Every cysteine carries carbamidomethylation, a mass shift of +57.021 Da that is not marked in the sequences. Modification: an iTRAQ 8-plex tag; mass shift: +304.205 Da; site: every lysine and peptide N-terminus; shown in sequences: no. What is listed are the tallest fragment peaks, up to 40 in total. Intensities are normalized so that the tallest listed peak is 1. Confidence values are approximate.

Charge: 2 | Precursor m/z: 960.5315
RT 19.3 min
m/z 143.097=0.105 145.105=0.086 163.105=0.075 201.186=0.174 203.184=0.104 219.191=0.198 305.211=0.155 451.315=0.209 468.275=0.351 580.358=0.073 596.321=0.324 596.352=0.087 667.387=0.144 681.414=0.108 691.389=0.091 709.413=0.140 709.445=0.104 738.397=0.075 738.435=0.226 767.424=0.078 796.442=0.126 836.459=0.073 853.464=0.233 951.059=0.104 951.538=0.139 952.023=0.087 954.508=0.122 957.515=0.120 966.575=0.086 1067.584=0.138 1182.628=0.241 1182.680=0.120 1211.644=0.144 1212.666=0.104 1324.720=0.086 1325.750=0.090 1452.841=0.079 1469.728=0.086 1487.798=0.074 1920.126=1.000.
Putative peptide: YQISGLTDASEK, probability 99%
Modifications: only the fixed ones; Monoisotopic mass: 1919.0461 Da; Share of listed intensity explained: 52%; Order taken from the database: none
Annotation: {"468.275": "b1", "596.321": "b2", "1182.628": "b8", "853.464": "b5", "738.435": "y4", "451.315": "y1", "305.211": "whole tag", "667.387": "y3", "1211.644": "y9", "709.413": "b3", "951.538": "precursor-H2O^2+", "1067.584": "b7", "796.442": "b4", "954.508": "y6", "681.414": "a3", "952.023": "precursor-NH3^2+", "1324.720": "y10", "1469.728": "b11", "580.358": "y2", "836.459": "b5-NH3"}

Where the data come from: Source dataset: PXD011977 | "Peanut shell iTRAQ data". Sample source (organism): Arachis hypogaea. Sample conditions: run type: fraction series; material: shell; extract: high-pH reversed-phase peptide fraction; itraq channels: mixed treatment conditions. The peptides result from digestion with trypsin. The instrument in this experiment was TripleTOF 5600.